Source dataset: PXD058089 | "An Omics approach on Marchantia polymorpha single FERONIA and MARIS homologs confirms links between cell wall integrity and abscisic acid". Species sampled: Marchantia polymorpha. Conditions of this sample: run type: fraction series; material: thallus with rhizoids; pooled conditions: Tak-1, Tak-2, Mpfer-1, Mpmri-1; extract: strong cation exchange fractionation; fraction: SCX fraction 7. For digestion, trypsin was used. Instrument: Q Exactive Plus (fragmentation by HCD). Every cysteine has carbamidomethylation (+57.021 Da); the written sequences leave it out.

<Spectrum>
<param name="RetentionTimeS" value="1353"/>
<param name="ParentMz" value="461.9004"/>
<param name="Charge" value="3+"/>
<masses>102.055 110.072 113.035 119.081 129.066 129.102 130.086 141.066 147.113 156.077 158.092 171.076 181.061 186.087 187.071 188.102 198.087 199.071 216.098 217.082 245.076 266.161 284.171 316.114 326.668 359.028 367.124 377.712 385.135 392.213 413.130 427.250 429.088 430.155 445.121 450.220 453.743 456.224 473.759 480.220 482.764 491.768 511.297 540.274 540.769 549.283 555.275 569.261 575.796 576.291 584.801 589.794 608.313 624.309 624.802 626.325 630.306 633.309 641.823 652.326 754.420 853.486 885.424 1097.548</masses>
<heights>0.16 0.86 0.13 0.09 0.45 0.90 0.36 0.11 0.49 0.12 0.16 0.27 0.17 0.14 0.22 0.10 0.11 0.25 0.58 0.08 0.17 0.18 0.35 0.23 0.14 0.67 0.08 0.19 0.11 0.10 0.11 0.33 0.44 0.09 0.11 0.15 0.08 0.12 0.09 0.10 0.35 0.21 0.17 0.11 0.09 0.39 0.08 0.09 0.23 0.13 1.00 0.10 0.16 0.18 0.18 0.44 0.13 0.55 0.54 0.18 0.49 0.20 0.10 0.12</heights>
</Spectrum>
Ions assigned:
- 147.113: y1
- 284.171: y2
- 511.297: y4
- 626.325: y5
- 754.420: y6
- 377.712: y6++
- 853.486: y7
- 427.250: y7++
- 491.768: y8++
- 1097.548: y9
- 549.283: y9++
- 584.801: y10++
- 641.823: y11++
- 216.098: b2
- 129.102: y1-H2O
- 130.086: y1-NH3
- 266.161: y2-H2O
- 608.313: y5-H2O
- 482.764: y8-H2O++
- 540.274: y9-H2O++
- 540.769: y9-NH3++
- 575.796: y10-H2O++
- 576.291: y10-NH3++
- 633.309: y11-NH3++
- 198.087: b2-H2O
- 199.071: b2-NH3
- 385.135: b4-NH3
- 188.102: a2
- 456.224: precursor-NH3+++
- 158.092: internal NA-CO
- 186.087: internal NA
- 187.071: internal AD
- 217.082: internal DE-CO
- 245.076: internal DE
- 316.114: internal ADE
- 430.155: internal NADE
- 480.220: internal DNLH
- 102.055: immonium E
- 110.072: immonium H
ID: TNADEVKDNLHK (firm)
Modifications: none | Elemental formula: C57H94N18O22 | Theoretical neutral mass: 1382.6790 Da | Explained intensity: 72% | Bond coverage: 10 of 11 | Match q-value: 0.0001 | Protein: Ribosome assembly factor mrt4 (AXG93_4170s1060, A0A176VNW3) | Position in protein: 134-145 | Taxon: Marchantia polymorpha | Order not fixed by the main ion series: N9-L10